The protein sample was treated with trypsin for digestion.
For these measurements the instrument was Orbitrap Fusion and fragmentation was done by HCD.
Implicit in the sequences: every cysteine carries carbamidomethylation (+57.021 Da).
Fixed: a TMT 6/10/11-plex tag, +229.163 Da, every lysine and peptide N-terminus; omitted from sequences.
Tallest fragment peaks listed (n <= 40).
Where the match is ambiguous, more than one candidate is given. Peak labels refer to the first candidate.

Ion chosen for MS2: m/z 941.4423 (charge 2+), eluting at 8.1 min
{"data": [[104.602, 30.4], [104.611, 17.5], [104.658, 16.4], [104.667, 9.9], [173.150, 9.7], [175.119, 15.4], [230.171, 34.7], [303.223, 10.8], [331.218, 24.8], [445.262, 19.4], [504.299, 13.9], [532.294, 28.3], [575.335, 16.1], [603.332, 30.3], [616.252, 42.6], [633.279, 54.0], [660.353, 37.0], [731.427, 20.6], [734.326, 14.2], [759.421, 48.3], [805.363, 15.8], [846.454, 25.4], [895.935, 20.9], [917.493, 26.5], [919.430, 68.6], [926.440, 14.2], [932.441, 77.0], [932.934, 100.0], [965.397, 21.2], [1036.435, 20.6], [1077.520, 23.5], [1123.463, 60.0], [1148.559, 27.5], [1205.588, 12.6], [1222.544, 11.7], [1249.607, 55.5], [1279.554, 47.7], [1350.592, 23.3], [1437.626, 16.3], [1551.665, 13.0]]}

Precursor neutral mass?
The value is 1880.870 Da, the product of (m/z − 1.00728) and 2.

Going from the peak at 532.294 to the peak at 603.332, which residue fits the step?
A residue mass of 71.037, that of alanine (A), matches the observed gap of 71.038.

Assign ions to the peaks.
- 175.119: y(1)
- 633.279: y(5)
- 734.326: y(6)
- 805.363: y(7)
- 965.397: y(8)
- 1036.435: y(9)
- 1123.463: y(10)
- 1222.544: y(11)
- 1279.554: y(12)
- 1350.592: y(13)
- 1437.626: y(14)
- 1551.665: y(15)
- 331.218: b(1)
- 445.262: b(2)
- 532.294: b(3)
- 603.332: b(4)
- 660.353: b(5)
- 759.421: b(6)
- 846.454: b(7)
- 917.493: b(8)
- 1077.520: b(9)
- 1148.559: b(10)
- 1249.607: b(11)
- 616.252: y(5)-NH3
- 303.223: a(1)
- 504.299: a(3)
- 575.335: a(4)
- 731.427: a(6)
- 932.441: p-H2O^2+
- 932.934: p-NH3^2+
- 230.171: cleaved tag

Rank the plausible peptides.
TNSAGVSACATPSNCR [99%]

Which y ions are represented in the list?
y1, y5, y6, y7, y8, y9, y10, y11, y12, y13, y14 and y15.

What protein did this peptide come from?
Uncharacterized protein (CHLRE_09g392867v5, A0A2K3DCH9), residues 2641 to 2656 (other genes whose proteins hold it: 1).

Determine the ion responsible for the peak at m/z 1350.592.
m/z 1350.592: y(13), the last 13 residues (AGVSACATPSNCR), charge 1+.

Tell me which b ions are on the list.
b1, b2, b3, b4, b5, b6, b7, b8, b9, b10 and b11.